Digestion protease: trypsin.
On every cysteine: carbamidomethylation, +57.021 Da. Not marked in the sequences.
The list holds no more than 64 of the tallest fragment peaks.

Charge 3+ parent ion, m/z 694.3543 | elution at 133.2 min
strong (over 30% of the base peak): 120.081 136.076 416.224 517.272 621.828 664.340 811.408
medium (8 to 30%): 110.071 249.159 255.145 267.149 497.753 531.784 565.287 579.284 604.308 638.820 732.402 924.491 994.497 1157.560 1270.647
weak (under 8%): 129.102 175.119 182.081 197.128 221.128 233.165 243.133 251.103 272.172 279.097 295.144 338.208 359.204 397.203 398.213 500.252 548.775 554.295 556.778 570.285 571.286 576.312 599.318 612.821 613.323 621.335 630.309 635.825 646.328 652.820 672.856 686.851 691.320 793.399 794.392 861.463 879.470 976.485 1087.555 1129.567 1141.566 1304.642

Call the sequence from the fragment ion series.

The precursor is at m/z 694.3543, its charge is 3+, and its neutral mass is 2080.041 Da.

y series, reading in from the C-terminus, initial value water plus a proton (19.018):
y1 175.119: +156.101 = R
y2 272.172: +97.053 = P
y3 359.204: +87.032 = S
y4 416.224: +57.020 = G
y5 517.272: +101.048 = T
y6 664.340: +147.068 = F
y7 811.408: +147.068 = F
y8 924.491: +113.083 = L/I
y9 1087.555: +163.064 = Y
Subtract the last y ion from the whole peptide (MH+): 993.49 = a gap of unknown composition

Start at 1.007 (a proton) and follow the b series from the N-terminus:
b(n) 338.208: +337.201 = a gap of unknown composition
b(n) 604.308: +266.100 = a gap, perhaps E + H
b(n) 732.402: +128.094 = K
b(n) 879.470: +147.068 = F
b(n) 994.497: +115.027 = D
b(n) 1157.560: +163.063 = Y
b(n) 1270.647: +113.087 = L/I

Combined: [gap 337.201][gap 266.100]KFDYLFFTGSPR. These steps give only the mass of each gap. Leu and Ile weigh the same, so both are written L.

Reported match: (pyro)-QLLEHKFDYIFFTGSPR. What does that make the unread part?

337.201 = (pyro)-QLL (calculated 337.200)
266.100 = EH (calculated 266.102)
Its calculated mass is 2080.042 Da, and the precursor gives 2080.041.

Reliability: 99%
Peaks accounted for: 811.41 -> y7; 664.34 -> y6; 517.27 -> y5; 120.08 -> F immonium; 416.22 -> y4; 136.08 -> Y immonium; 255.15 -> y2-NH3; 1157.56 -> b9; 604.31 -> b5; 579.28 -> b9++; 994.50 -> b8; 267.15 -> FF-CO internal; 497.75 -> b8++; 110.07 -> H immonium; 732.40 -> b6; 1270.65 -> b10; 924.49 -> y8; 576.31 -> a5; 646.33 -> y6-H2O; 338.21 -> b3; 879.47 -> b7; 272.17 -> y2; 793.40 -> y7-H2O; 197.13 -> a2; 175.12 -> y1; 397.20 -> y7-H2O++; 976.49 -> b8-H2O; 1129.57 -> a9; 251.10 -> DY-CO internal; 359.20 -> y3; 295.14 -> FF internal; 243.13 -> LE internal; 398.21 -> y4-H2O; 1087.56 -> y9; 279.10 -> DY internal; 635.83 -> b10++; 861.46 -> b7-H2O; 570.29 -> b9-H2O++